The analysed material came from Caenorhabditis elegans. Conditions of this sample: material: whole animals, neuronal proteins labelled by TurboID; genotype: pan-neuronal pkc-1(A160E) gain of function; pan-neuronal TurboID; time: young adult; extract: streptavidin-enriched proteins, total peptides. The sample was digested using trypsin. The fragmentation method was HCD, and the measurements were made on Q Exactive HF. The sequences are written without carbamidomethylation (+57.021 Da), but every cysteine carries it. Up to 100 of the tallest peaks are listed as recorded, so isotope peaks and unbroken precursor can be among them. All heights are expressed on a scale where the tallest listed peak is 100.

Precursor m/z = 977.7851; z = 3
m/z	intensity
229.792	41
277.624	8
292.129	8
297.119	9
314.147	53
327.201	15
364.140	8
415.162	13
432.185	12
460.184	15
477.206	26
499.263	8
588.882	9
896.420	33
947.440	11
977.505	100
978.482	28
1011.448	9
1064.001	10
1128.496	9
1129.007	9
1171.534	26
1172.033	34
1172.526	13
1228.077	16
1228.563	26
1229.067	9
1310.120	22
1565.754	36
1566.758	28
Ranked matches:
- ANQYLSETMGAAEPTKLDDVFNEMEK: 0.90
Mods: none; Molecular formula: C125H195N31O46S2; Calculated monoisotopic mass: 2930.3314 Da; Precursor mass error: +0.7 ppm; Cleavages seen: 6 of 25; Protein's organism: Caenorhabditis elegans
Annotation:
ion	m/z
y7+	896.420
y8+	1011.448
y13+	1565.754
y21++	1171.534
y22++	1228.077
b3+	314.147
b4+	477.206
b3-NH3+	297.119
b4-NH3+	460.184
internal QY	292.129
internal PTK	327.201
y21++ M+1	1172.033
y21++ M+2	1172.526
y13+ M+1	1566.758